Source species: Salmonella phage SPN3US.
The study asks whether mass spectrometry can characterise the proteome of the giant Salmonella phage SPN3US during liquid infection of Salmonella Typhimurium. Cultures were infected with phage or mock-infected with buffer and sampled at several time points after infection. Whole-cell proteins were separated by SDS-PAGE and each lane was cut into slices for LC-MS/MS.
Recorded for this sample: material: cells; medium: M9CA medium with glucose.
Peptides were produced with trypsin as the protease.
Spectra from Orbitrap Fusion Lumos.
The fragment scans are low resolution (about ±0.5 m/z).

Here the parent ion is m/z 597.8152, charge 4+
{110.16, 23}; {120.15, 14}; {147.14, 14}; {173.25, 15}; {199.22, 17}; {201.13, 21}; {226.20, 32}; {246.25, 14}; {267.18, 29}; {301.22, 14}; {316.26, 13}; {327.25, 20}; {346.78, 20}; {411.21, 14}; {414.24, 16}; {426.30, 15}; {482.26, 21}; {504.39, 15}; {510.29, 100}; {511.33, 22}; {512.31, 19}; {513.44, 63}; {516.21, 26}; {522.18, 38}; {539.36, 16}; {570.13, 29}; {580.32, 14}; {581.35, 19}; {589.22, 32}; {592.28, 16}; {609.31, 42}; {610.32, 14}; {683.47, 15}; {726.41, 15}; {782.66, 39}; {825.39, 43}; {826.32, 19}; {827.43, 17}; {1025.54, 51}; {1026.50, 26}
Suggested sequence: HESGVVTDPQTVLPTTTLHEVK
Posterior probability: 99%
Modifications: none
Monoisotopic mass: 2387.2333 Da
Mass error: -0.7 ppm
Order not shown by the fragments: H1-E2, S3-G4, T7-D8, P9-V12, P14-T15, T17-L18, H19-E20
Assigned peaks:
{110.16, 23} [H immonium]; {120.15, 14} [?]; {147.14, 14} [y1]; {173.25, 15} [?]; {199.22, 17} [?]; {201.13, 21} [?]; {226.20, 32} [?]; {246.25, 14} [y2]; {267.18, 29} [b2]; {301.22, 14} [?]; {316.26, 13} [?]; {327.25, 20} [?]; {346.78, 20} [?]; {411.21, 14} [b4]; {414.24, 16} [y7^2]; {426.30, 15} [?]; {482.26, 21} [a5]; {504.39, 15} [?]; {510.29, 100} [b5]; {511.33, 22} [b5+i]; {512.31, 19} [y4]; {513.44, 63} [y9^2]; {516.21, 26} [?]; {522.18, 38} [y14^3]; {539.36, 16} [?]; {570.13, 29} [y10^2]; {580.32, 14} [?]; {581.35, 19} [a6]; {589.22, 32} [?]; {592.28, 16} [?]; {609.31, 42} [b6]; {610.32, 14} [b6+i]; {683.47, 15} [?]; {726.41, 15} [y6]; {782.66, 39} [y14^2]; {825.39, 43} [b8]; {826.32, 19} [b8+i]; {827.43, 17} [y7]; {1025.54, 51} [y9]; {1026.50, 26} [y9+i]